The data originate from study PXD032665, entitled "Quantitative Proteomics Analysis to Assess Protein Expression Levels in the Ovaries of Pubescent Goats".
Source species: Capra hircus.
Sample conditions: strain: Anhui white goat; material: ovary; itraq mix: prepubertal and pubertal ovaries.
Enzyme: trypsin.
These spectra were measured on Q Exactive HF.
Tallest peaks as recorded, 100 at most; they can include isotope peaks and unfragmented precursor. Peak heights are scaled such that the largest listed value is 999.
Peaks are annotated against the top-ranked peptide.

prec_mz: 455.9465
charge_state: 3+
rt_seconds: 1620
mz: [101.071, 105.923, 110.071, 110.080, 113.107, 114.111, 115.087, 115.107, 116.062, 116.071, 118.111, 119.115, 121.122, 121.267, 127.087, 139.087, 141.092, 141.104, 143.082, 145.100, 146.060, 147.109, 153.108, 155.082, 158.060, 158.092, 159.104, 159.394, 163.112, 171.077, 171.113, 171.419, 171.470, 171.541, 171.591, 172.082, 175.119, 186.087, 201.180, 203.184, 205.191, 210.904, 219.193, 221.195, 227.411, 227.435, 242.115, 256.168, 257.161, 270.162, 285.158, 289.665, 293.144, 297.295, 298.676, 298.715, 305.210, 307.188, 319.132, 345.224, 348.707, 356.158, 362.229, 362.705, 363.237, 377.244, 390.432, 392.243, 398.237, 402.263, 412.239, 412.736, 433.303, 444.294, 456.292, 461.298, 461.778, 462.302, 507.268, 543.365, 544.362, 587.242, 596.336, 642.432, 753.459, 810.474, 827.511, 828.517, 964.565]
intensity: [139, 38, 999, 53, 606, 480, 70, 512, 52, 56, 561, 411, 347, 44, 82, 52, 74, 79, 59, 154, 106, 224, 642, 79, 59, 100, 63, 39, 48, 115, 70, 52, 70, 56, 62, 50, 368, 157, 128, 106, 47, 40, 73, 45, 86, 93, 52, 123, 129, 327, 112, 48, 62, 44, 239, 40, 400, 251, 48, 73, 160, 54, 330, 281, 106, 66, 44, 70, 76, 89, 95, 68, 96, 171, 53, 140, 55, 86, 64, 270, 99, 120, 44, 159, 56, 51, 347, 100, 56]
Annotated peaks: Imm-H 110.07 | tag reporter 113.11 | tag reporter 118.11 | tag reporter 115.11 | tag reporter 114.11 | tag reporter 119.12 | intact tag 305.21 | y1 175.12 | tag reporter 121.12 | y8 827.51 | b2++ 270.16 | b4++ 362.71 | y5 543.37 | b3++ 298.68 | y4 444.29 | y6 642.43 | internal GQ 186.09 | Imm-Q 101.07 | y2-NH3 257.16 | internal GQV 285.16 | y1-NH3 158.09 | y8 iso1 828.52 | b5++ 412.24 | b1 402.26 | y3 345.22 | internal VA 171.11 | y7-NH3 753.46 | y9 964.57 | b6++ 461.78 | y8-NH3 810.47 | b3-H2O++ 289.67 | b3 596.34
Potential peptides:
#1 [iTRAQ8plex]-PHGQVVVAVR (near certain)
Formula: C54[13C]7H104N19[15N]O15 | Calculated monoisotopic mass: 1364.8195 Da | Error: -1.4 ppm | Share of listed intensity explained: 59% | Cleavages seen: 8 of 9 | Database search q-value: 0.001 | Source protein: Dermatopontin (DPT, A0A452ELL8) | Neutral mass: 1364.818 Da | Termini: one end was not made by the enzyme | Stretches of unproven order: A8-V9